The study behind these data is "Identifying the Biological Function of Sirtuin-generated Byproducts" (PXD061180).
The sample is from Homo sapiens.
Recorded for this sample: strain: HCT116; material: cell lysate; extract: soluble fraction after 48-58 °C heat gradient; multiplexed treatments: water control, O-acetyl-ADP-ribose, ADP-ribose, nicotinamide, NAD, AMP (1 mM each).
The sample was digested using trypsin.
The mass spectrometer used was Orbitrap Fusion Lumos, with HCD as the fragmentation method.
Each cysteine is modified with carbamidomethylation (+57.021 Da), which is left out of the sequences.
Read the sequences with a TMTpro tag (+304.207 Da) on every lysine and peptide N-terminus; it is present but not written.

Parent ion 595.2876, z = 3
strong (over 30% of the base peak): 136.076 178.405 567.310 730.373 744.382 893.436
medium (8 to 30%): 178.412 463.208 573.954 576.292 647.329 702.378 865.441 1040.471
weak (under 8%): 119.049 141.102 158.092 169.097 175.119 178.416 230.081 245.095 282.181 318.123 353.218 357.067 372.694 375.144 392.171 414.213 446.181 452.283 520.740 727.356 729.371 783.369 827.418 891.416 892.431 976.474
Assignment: FDYYM(ox)PAIAGCR, near certain, 99%
PTMs: oxidation on M5
Chemical formula: C74[13C]7H119N17[15N]2O22S2
Error: +0.9 ppm
Cleavages seen: 10 of 11
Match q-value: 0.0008
From protein: Adenosine deaminase (ADA, P00813)
What each peak is:
| m/z | ion |
|---|---|
| 175.119 | y(1) |
| 392.171 | y(3) |
| 463.208 | y(4) |
| 576.292 | y(5) |
| 647.329 | y(6) |
| 744.382 | y(7) |
| 372.694 | y(7)^2+ |
| 891.416 | y(8) |
| 452.283 | b(1) |
| 567.310 | b(2) |
| 730.373 | b(3) |
| 893.436 | b(4) |
| 1040.471 | b(5) |
| 158.092 | y(1)-NH3 |
| 318.123 | y(2)-NH3 |
| 375.144 | y(3)-NH3 |
| 446.181 | y(4)-NH3 |
| 727.356 | y(7)-NH3 |
| 827.418 | y(8)-CH4SO |
| 976.474 | b(5)-CH4SO |
| 702.378 | a(3) |
| 865.441 | a(4) |
| 573.954 | precursor-CH4SO^3+ |
| 892.431 | precursor^2+ |
| 141.102 | int(PA-CO) |
| 169.097 | int(PA) |
| 245.095 | int(M(ox)P) |
| 282.181 | int(PAI) |
| 353.218 | int(PAIA) |
| 136.076 | immonium Y |